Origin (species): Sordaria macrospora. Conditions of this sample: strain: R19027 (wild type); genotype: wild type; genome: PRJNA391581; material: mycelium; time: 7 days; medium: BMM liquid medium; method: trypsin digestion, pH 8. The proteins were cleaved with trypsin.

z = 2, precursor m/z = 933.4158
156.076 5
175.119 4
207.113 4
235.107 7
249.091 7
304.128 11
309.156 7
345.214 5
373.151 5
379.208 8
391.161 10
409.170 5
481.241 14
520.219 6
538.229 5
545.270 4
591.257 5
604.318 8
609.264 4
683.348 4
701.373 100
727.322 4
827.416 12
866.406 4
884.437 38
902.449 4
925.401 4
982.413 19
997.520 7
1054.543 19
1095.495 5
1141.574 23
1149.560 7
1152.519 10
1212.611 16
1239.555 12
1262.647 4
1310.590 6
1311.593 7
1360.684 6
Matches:
1. SSFSFASGLGGS[Phospho]PPGAGFR - 98%
Formula: C80H117N22O28P
Monoisotopic mass: 1864.8145 Da
Precursor mass error: +1.3 ppm
Intensity explained: 71%
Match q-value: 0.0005
Source protein: Uncharacterized protein (SMACR_05947, A0A8S8ZUK8)
Protein positions: 155-173
Measured neutral mass: 1864.817 Da
Labelled peaks: 175.119 -> y1 | 379.208 -> y3 | 604.318 -> y6 | 701.373 -> y7 | 925.401 -> y9 | 982.413 -> y10 | 1095.495 -> y11 | 1152.519 -> y12 | 1239.555 -> y13 | 1310.590 -> y14 | 409.170 -> b4 | 827.416 -> y9-98 | 997.520 -> y11-98 | 1054.543 -> y12-98 | 1141.574 -> y13-98 | 1212.611 -> y14-98 | 304.128 -> b3-18 | 391.161 -> b4-18 | 538.229 -> b5-18 | 609.264 -> b6-18 | 866.406 -> b9-18 | 207.113 -> internal SF-28 | 235.107 -> internal SF | 1311.593 -> y14 13C